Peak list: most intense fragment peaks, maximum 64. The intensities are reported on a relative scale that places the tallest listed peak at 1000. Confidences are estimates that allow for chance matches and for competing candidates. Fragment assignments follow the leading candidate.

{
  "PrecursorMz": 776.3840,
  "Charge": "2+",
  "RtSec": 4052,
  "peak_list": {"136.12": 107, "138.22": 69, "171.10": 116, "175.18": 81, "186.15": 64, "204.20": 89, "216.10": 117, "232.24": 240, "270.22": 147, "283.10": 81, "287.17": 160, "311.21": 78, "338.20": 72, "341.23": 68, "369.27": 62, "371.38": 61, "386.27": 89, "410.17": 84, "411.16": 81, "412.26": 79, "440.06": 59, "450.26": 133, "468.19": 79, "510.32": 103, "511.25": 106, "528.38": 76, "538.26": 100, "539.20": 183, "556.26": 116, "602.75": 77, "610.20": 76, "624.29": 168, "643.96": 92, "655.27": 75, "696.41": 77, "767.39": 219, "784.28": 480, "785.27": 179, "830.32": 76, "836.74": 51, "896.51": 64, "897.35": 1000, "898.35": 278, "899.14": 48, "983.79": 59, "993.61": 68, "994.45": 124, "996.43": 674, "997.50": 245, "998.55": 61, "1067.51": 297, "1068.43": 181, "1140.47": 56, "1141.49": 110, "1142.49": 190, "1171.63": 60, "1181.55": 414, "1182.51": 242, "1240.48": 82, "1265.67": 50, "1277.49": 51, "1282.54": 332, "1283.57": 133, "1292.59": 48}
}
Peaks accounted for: 175.18 = y1, 232.24 = y2, 510.32 = y4, 624.29 = y5, 784.28 = y6, 897.35 = y7, 996.43 = y8, 1067.51 = y9, 1181.55 = y10, 1282.54 = y11, 171.10 = b2, 270.22 = b3, 371.38 = b4, 556.26 = b6, 655.27 = b7, 1265.67 = y11-NH3, 468.19 = b5-NH3, 538.26 = b6-H2O, 539.20 = b6-NH3, 528.38 = a6, 1292.59 = a12, 767.39 = parent-H2O(2+), 136.12 = immonium Y, 785.27 = y6 iso1, 898.35 = y7 iso1, 997.50 = y8 iso1, 1068.43 = y9 iso1, 1182.51 = y10 iso1, 1283.57 = y11 iso1
Best hit: LGVTNAVIC(+57.02)NYDGR (confident, 99%)
Monoisotopic mass: 1550.7511 Da; Precursor error: +1.5 ppm; Share of listed intensity explained: 69%; Backbone bonds with an ion: 11 of 13; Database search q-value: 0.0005; From protein: 28S rRNA (Cytosine(4447)-C(5))-methyltransferase (nop2, A0A8M1P6F7); Species: Danio rerio; Order taken from the database: L1-G2, Y11-D12

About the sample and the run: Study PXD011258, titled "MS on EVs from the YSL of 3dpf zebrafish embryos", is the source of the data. Sample source (organism): Danio rerio. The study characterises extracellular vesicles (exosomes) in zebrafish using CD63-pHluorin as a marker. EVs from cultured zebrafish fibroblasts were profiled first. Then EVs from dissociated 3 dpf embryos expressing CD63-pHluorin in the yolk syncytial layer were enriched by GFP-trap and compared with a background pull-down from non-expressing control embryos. Conditions of this sample: material: extracellular vesicles. Enzyme used for proteolysis: trypsin. MS instrument: LTQ Orbitrap | fragmentation: HCD. The fragment scans are low resolution (about ±0.5 m/z).